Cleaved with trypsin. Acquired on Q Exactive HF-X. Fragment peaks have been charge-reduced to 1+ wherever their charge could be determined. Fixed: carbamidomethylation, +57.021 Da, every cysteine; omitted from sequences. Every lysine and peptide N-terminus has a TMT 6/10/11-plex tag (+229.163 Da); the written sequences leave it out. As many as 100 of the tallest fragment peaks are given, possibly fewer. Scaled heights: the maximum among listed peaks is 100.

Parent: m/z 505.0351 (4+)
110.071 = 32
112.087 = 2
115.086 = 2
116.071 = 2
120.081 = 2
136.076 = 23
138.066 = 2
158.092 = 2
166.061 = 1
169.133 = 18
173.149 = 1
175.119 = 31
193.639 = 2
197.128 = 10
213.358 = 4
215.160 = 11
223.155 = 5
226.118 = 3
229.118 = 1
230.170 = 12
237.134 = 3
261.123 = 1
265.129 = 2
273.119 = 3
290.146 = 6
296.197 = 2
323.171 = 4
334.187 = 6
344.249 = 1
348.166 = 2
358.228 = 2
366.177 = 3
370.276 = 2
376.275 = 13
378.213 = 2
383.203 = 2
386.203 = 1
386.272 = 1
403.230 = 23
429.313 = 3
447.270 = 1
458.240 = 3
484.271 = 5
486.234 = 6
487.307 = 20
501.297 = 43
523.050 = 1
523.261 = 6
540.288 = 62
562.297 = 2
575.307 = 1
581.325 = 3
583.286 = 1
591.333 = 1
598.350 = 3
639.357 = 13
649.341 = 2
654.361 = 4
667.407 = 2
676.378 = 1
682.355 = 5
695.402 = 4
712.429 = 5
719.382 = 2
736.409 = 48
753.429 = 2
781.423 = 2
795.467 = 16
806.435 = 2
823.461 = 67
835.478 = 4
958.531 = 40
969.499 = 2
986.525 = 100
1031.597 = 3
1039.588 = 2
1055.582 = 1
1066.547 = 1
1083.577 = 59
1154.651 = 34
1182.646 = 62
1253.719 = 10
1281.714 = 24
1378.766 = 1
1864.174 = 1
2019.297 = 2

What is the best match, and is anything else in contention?
RDPPQYPVVPVHLDR (prob. 0.99)

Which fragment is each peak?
{"imm H": 110.071, "imm R-NH3": 112.087, "imm Y": 136.076, "y1-NH3": 158.092, "internal PV-CO": 169.133, "y1": 175.119, "b1++": 193.639, "internal PV": 197.128, "internal PQ": 226.118, "internal LD": 229.118, "tag ion": 230.170, "internal VH": 237.134, "internal YP": 261.123, "y2-NH3": 273.119, "y2": 290.146, "internal PVV": 296.197, "internal PPQ": 323.171, "internal PVH": 334.187, "internal HLD": 366.177, "y3-NH3": 386.203, "b1": 386.272, "y3": 403.230, "internal PVHL": 447.270, "b2-NH3": 484.271, "internal PPQY": 486.234, "b2": 501.297, "y4-NH3": 523.261, "y4": 540.288, "internal PVHLD": 562.297, "b3-NH3": 581.325, "internal PPQYP": 583.286, "b3": 598.350, "y5": 639.357, "a4": 667.407, "internal PPQYPV": 682.355, "b4": 695.402, "y6-NH3": 719.382, "y6": 736.409, "a5": 795.467, "b5-NH3": 806.435, "b5": 823.461, "y7": 835.478, "a6": 958.531, "b6-NH3": 969.499, "b6": 986.525, "y9": 1031.597, "a7": 1055.582, "b7-NH3": 1066.547, "b7": 1083.577, "a8": 1154.651, "b8": 1182.646, "a9": 1253.719, "b9": 1281.714, "b10": 1378.766}

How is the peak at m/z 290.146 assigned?
The ion at m/z 290.146 is y2, corresponding to the last 2 residues (DR), charge 1+.

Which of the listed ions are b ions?
b1, b2, b3, b4, b5, b6, b7, b8, b9 and b10.

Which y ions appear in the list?
y1, y2, y3, y4, y5, y6, y7 and y9.

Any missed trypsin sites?
Total missed: 1 (after R1).